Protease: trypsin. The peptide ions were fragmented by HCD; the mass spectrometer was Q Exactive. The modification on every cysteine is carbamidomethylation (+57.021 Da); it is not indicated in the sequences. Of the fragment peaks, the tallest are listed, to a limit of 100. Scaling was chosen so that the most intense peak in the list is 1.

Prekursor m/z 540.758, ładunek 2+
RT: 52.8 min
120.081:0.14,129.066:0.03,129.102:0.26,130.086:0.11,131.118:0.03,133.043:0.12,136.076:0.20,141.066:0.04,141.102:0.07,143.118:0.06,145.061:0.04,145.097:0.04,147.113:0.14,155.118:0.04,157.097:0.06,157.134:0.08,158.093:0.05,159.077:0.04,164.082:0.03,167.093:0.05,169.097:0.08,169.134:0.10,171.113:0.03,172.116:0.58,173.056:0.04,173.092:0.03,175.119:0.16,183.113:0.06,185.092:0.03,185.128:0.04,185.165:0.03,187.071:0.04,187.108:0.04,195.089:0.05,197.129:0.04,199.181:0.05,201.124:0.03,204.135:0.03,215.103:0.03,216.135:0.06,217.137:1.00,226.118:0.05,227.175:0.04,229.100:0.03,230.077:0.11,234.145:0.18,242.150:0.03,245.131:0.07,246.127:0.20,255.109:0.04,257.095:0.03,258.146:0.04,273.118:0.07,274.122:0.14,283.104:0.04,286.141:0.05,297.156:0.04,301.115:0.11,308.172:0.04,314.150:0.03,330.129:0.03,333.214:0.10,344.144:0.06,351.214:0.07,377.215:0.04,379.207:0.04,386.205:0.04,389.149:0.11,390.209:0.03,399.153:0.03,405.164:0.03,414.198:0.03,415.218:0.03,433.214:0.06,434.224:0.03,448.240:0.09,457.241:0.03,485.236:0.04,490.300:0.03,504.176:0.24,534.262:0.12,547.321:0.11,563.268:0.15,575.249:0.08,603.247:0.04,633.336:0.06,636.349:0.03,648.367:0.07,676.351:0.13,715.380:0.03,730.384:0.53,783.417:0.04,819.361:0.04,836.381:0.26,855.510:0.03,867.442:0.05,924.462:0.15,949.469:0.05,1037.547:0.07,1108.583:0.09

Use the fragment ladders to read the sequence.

With a charge of 2+, the precursor at m/z 540.758 amounts to 1079.501 Da as a neutral molecule.

The y ladder begins at 19.018 (water plus a proton) and is read from the C-terminus:
y1 147.113: +128.095 = K
y2 234.145: +87.032 = S
y3 333.214: +99.069 = V
y4 448.240: +115.026 = D
y5 563.268: +115.028 = D
y6 676.351: +113.083 = L/I
y7 836.381: +160.030 = C(+57.02)
y8 949.469: +113.088 = L/I
Intact peptide (MH+) less the final y ion: 131.04 = M

b ions: N-terminus first, starting mass one proton (1.007):
b2 245.131: +244.124 = tentatively F + P, or L/I + M, order unknown
b3 405.164: +160.033 = C(+57.02)

For the matched peptide, MICLDDVSK, the calculated mass is 1079.499 Da. Caveat: nothing in these steps tells L from I.

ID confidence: 99%
Fragment ions: y1-H2O at 129.102 | y1-NH3 at 130.086 | immonium C(cam) at 133.043 | y1 at 147.113 | y2-H2O at 216.135 | a2 at 217.137 | y2 at 234.145 | b2 at 245.131 | internal DDV at 330.129 | y3 at 333.214 | internal LDD at 344.144 | internal CLD at 389.149 | b3 at 405.164 | y4 at 448.240 | internal CLDD at 504.176 | y5 at 563.268 | y6 at 676.351 | y7-NH3 at 819.361 | y7 at 836.381 | y8 at 949.469